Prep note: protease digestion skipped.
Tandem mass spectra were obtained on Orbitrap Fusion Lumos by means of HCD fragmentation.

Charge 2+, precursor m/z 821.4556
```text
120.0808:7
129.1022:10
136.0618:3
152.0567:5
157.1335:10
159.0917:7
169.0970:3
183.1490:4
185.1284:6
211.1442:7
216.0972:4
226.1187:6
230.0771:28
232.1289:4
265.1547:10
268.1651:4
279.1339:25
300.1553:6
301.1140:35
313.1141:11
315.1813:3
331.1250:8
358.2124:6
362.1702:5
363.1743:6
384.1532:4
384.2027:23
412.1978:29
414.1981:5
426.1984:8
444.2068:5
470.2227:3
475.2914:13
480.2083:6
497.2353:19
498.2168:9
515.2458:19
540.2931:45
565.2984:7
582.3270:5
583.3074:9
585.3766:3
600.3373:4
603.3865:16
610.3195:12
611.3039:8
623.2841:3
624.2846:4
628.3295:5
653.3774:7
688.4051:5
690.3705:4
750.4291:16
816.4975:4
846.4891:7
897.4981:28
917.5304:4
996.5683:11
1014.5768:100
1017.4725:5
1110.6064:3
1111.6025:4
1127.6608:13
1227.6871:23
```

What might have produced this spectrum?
{"ALDNTLPAGWKPLFV": "very strong"}

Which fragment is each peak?
120.0808 -> imm(F); 157.1335 -> a2; 159.0917 -> imm(W); 185.1284 -> b2; 226.1187 -> internal-PAG; 265.1547 -> y2; 300.1553 -> b3; 313.1141 -> internal-DNT-H2O; 331.1250 -> internal-DNT; 358.2124 -> internal-PLF; 412.1978 -> internal-PAGW; 414.1981 -> b4; 444.2068 -> internal-LDNT; 475.2914 -> y4; 497.2353 -> b5-H2O; 498.2168 -> b5-NH3; 515.2458 -> b5; 540.2931 -> internal-PAGWK; 600.3373 -> a6; 603.3865 -> y5; 610.3195 -> b6-H2O; 611.3039 -> b6-NH3; 628.3295 -> b6; 846.4891 -> y7; 917.5304 -> y8; 1014.5768 -> y9; 1127.6608 -> y10

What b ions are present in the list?
b2, b3, b4, b5 and b6.

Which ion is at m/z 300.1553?
That peak, m/z 300.1553, is b3: the first 3 residues (ALD), charge 1+.

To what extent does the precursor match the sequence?
The expected m/z is 821.4536, making the error +2.4 ppm.